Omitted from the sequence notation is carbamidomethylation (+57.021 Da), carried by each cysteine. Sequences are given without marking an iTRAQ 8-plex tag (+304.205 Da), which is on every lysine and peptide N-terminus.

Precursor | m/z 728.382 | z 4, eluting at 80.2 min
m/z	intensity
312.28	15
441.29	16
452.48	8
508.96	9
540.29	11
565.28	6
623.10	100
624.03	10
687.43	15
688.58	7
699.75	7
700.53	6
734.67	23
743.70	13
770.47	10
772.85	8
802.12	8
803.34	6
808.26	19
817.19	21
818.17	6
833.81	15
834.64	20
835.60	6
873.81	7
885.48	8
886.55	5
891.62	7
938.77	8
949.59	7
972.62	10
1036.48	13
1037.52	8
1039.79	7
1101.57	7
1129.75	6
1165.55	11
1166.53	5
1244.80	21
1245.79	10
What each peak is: [(312.28, "y2 +HR"), (441.29, "y3 +E"), (540.29, "y4 +V"), (687.43, "y5 +F"), (949.59, "y7 +DM[Oxidation]"), (1036.48, "y8 +S"), (1165.55, "y9 +E"), (833.81, "y14^2"), (891.62, "y15^2 +D"), (452.48, "b5^2"), (508.96, "b6^2 +L"), (1129.75, "b7 +L"), (1244.80, "b8 +D"), (623.10, "b8^2"), (743.70, "b11^2 +PGS"), (817.19, "b12^2 +F"), (873.81, "b13^2 +L"), (734.67, "b11-18^2"), (808.26, "b12-18^2"), (972.62, "b15-18^2"), (688.58, "y5+i"), (1037.52, "y8+i"), (1166.53, "y9+i"), (1245.79, "b8+i")]
Putative peptide: ERISLLLDPGSFLESDM[Oxidation]FVEHR (confident)
Modifications: oxidation on M17; Chemical formula: C122[13C]7H204N33[15N]O40S; Monoisotopic mass: 2909.4900 Da; Explained intensity: 74%; Backbone bonds with an ion: 13 of 21; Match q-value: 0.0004; Protein: Propionyl-CoA carboxylase beta chain, mitochondrial (Pccb, P07633); Precursor neutral mass: 2909.499 Da

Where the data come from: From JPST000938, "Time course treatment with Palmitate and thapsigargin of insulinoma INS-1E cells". Sample organism: Rattus rattus. Conditions of this sample: material: INS-1E insulinoma cells; strain: INS-1E. Digestion was done with trypsin. Setup: LTQ Orbitrap Velos, CID. Fragment tolerance: 0.5 m/z.